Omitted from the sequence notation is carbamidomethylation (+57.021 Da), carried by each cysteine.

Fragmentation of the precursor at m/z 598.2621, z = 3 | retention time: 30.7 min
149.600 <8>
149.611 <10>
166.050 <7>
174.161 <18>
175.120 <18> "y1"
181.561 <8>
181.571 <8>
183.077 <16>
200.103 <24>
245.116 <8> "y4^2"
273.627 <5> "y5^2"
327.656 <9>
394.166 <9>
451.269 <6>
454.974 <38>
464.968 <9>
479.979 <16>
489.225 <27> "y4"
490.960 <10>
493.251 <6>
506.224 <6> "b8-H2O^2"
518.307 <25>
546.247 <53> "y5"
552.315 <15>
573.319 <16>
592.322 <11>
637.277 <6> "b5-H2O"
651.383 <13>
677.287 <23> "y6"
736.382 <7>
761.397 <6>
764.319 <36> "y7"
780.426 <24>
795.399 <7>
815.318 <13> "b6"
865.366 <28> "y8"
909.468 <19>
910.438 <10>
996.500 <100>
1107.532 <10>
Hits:
1) ELHQM(ox)CLTSMGPCGR 99%
Modifications: oxidation on M5 | Elemental formula: C70H117N23O24S4 | Share of listed intensity explained: 33% | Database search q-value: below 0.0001 | Source protein: T-complex protein 1 subunit theta (CCT8, P47079) | Residues the ladder does not order: E1-C6, P12-G14
Probably mixed in: AQSEEVTYLR (2+, m/z 598.30): b2 at 200.10, y3 at 451.27, y4 at 552.32, y5 at 651.38, y6 at 780.43, y7 at 909.47, y8 at 996.50

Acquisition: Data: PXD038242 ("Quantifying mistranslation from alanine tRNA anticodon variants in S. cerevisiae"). This sample is of Saccharomyces cerevisiae origin. Recorded for this sample: material: cells; medium: medium lacking leucine and uracil. Proteins were proteolysed with trypsin. The spectra come from Orbitrap Eclipse, and fragmentation was by HCD.